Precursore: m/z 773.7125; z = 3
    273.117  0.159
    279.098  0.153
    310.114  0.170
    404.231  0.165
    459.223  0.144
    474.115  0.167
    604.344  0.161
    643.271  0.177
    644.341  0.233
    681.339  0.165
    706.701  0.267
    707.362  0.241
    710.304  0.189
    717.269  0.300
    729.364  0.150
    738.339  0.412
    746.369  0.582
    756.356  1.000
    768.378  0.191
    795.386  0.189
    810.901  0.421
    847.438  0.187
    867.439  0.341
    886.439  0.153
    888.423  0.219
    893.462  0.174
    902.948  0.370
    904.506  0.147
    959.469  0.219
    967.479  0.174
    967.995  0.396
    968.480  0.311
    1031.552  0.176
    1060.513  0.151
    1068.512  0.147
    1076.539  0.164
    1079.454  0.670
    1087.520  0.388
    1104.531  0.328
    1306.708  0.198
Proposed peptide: LSGQEALEGFTVGAAHASFAEAR
Probability correct: 0.90
Competing matches: none
Modifications: none | Formula: C101H155N29O34 | Precursor mass error: -5.8 ppm | Explained intensity: 27% | Bond coverage: 8 of 22 | Order not fixed by the main ion series: L1-Q4, G9-V12, G13-A14, H16-R23
Peak identities:
273.117  int(SGQ)
746.369  y(15)++
810.901  y(16)++
867.439  y(17)++
888.423  y(8)
902.948  y(18)++
959.469  y(9)
967.479  y(19)++
1087.520  y(11)

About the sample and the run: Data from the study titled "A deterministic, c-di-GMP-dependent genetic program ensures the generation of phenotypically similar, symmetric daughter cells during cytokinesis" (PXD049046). The sample is from Myxococcus xanthus. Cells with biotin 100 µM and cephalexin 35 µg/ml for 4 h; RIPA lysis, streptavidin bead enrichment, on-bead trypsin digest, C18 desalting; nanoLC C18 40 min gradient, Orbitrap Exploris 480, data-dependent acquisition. Experimental condition: material: cells; treatment: biotin 100 µM and cephalexin 35 µg/ml; time: 4 h; medium: 1% CTT liquid medium; extract: streptavidin enrichment of biotinylated proteins, on-bead tryptic digest. Proteins were cut into peptides with trypsin. For these measurements the instrument was Orbitrap Exploris 480 and fragmentation was done by HCD.